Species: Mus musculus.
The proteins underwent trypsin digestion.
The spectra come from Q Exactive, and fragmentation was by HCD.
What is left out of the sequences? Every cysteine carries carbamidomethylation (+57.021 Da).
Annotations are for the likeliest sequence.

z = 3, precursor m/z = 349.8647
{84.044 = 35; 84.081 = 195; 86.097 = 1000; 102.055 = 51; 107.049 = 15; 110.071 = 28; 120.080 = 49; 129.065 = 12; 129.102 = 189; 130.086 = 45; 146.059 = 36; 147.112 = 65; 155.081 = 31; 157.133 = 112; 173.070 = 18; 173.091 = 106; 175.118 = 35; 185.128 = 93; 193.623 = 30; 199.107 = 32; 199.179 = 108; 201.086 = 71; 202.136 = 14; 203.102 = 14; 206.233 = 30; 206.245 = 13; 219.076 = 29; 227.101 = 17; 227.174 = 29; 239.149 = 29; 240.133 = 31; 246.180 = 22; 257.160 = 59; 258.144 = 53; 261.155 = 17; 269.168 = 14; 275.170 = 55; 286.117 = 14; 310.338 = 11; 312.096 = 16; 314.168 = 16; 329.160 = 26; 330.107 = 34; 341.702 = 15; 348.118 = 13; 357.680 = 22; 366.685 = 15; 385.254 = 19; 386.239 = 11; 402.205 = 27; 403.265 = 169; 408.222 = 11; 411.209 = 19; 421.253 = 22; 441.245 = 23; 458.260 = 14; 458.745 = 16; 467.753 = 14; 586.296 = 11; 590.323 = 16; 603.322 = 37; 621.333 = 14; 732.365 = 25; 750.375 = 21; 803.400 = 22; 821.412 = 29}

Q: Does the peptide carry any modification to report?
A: Yes, record dioxidation on W5.

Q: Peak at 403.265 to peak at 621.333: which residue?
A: That is a gap of 218.068, so it matches tryptophan (W) with dioxidation (residue mass 218.069).

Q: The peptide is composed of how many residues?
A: The peptide is 8 residues long.

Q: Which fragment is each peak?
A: y1 +K = 147.112; y2 +Q = 275.170; y3 +K = 403.265; y3²⁺ = 202.136; y4 +W[Dioxidation] = 621.333; y5 +E = 750.375; y6 +A = 821.412; y6²⁺ = 411.209; y7²⁺ +L = 467.753; b2 +IL = 227.174; y1-H2O = 129.102; y1-NH3 = 130.086; y2-H2O = 257.160; y2-NH3 = 258.144; y3-H2O = 385.254; y3-NH3 = 386.239; y3-NH3²⁺ = 193.623; y4-H2O = 603.322; y5-H2O = 732.365; y5-H2O²⁺ = 366.685; y6-H2O = 803.400; y6-H2O²⁺ = 402.205; y7-H2O²⁺ = 458.745; a2 = 199.179; internal LA-CO = 157.133; internal AE-CO = 173.091; internal LA = 185.128; internal AE = 201.086; internal LAE = 314.168; internal EW[Dioxidation]-H2O = 330.107; internal EW[Dioxidation] = 348.118; imm(E-H2O) = 84.044; imm(K-NH3) = 84.081; imm(L/I) = 86.097; imm(E) = 102.055

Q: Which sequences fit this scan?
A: ILAEW[Dioxidation]KQK (90%)

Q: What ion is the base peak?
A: That peak, m/z 86.097, is imm(L/I): the immonium ion of leucine or isoleucine.